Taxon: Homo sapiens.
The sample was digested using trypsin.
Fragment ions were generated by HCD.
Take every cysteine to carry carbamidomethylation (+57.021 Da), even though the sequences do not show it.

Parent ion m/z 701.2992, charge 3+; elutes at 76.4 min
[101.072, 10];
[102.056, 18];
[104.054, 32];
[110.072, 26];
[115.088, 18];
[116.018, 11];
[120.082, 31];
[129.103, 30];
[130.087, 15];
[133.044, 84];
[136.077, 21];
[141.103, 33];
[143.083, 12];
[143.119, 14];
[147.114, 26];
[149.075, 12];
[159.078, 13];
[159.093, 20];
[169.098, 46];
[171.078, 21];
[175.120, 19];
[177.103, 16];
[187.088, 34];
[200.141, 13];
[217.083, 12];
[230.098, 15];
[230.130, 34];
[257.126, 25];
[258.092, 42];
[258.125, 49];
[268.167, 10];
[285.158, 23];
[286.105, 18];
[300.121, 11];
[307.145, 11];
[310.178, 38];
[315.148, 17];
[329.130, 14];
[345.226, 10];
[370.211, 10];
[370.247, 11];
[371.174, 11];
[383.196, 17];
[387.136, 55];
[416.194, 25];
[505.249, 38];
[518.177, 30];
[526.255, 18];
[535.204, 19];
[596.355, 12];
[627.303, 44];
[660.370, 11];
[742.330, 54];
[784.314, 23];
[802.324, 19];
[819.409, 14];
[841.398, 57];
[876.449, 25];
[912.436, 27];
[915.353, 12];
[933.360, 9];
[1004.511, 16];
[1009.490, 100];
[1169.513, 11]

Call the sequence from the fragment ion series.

Precursor record: m/z 701.2992 | charge 3+ | neutral mass 2100.876 Da.

y ions, from the C-terminus, starting at water plus a proton (19.018):
y1 147.114: +128.096 = K
y2 310.178: +163.064 = Y
y4 526.255: +216.077 = a gap consistent with D + T, or E + S
y5 627.303: +101.048 = T
y6 742.330: +115.027 = possibly D
y7 841.398: +99.068 = V
y8 912.436: +71.038 = A
y9 1009.490: +97.054 = P
y10 1169.513: +160.023 = C(+57.02)
Step from the last y ion to MH+: 932.37 = an unread stretch

For the b series, read from the N-terminus and start from a proton (1.007):
b2 258.125: +257.118 = a gap consistent with A + W, or E + K, or E + Q
b3 315.148: +57.023 = G
b4 416.194: +101.046 = T
b 802.324: +386.130 = an unread stretch
b 933.360: +131.036 = M

Partial sequence: {257.118}GT{386.130}MCPAV{115.027}T{216.077}YK.

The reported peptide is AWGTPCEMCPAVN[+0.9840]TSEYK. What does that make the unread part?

- AW: calculated 257.116, observed 257.118
- PC[+57.0215]E: calculated 386.126, observed 386.130
- N[+0.9840]: calculated 115.027, observed 115.027
- SE: calculated 216.075, observed 216.077
Whole peptide: calculated 2100.859 Da, measured 2100.876.

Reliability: 99%
Peak labels: y1 at 147.114, y2 at 310.178, y4 at 526.255, y5 at 627.303, y6 at 742.330, y7 at 841.398, y8 at 912.436, y9 at 1009.490, y9++ at 505.249, y10 at 1169.513, b2 at 258.125, b3 at 315.148, b4 at 416.194, b7 at 802.324, b8 at 933.360, y1-H2O at 129.103, y1-NH3 at 130.087, b7-H2O at 784.314, b8-H2O at 915.353, a2 at 230.130, internal PA-CO at 141.103, internal GT at 159.078, internal PA at 169.098, internal N[+0.9840]T at 217.083, internal PC-CO at 230.098, internal PC at 258.092, internal PAV at 268.167, internal CPA at 329.130, internal PAVN[+0.9840] at 383.196, internal PCE at 387.136, internal PCEM at 518.177, imm(E) at 102.056, imm(M) at 104.054, imm(C(cam)) at 133.044, imm(Y) at 136.077, imm(W) at 159.093